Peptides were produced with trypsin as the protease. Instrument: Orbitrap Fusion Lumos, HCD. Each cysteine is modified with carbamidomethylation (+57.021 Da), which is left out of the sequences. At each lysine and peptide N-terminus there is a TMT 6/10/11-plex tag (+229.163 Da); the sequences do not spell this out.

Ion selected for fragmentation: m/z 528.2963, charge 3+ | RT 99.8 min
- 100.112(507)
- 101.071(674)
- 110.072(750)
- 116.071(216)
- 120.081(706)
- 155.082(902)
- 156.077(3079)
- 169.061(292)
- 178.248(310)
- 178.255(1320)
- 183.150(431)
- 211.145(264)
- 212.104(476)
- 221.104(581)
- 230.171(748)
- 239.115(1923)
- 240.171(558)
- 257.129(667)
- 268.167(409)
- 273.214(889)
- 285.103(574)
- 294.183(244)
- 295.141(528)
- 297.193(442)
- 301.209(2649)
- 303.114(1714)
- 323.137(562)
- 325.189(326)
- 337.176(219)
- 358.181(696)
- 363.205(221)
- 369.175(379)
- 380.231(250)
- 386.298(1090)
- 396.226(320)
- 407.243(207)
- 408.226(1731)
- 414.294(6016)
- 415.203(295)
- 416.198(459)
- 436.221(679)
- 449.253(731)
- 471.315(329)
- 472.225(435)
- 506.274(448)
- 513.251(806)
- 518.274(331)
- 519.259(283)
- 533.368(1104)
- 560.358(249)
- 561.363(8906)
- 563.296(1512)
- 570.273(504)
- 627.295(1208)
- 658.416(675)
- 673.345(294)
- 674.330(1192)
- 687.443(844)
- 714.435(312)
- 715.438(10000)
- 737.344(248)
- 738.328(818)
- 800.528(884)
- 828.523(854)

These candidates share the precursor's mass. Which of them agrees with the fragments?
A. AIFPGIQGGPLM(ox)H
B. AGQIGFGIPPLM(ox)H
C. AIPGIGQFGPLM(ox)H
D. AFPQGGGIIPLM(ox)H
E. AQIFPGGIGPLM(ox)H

Answer: A

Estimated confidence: 99%
Matched peaks:
101.07: immonium Q
110.07: immonium H
120.08: immonium F
155.08: internal-PG
156.08: y1
183.15: internal-PL-CO
211.15: internal-PL
212.10: internal-GGP
230.17: tag ion
239.12: y2-CH4SO
257.13: y4++
268.17: internal-PGI
273.21: a1
285.10: y2-H2O
301.21: b1
303.11: y2
325.19: internal-GGPL
358.18: internal-PLM(ox)
386.30: a2
396.23: internal-PGIQ
414.29: b2
415.20: internal-GPLM(ox)
416.20: y3
449.25: y4-CH4SO
506.27: y5-CH4SO
513.25: y4
533.37: a3
561.36: b3
563.30: y6-CH4SO
570.27: y5
627.30: y6
658.42: b4
687.44: a5
715.44: b5
738.33: y7-NH3
800.53: a6
828.52: b6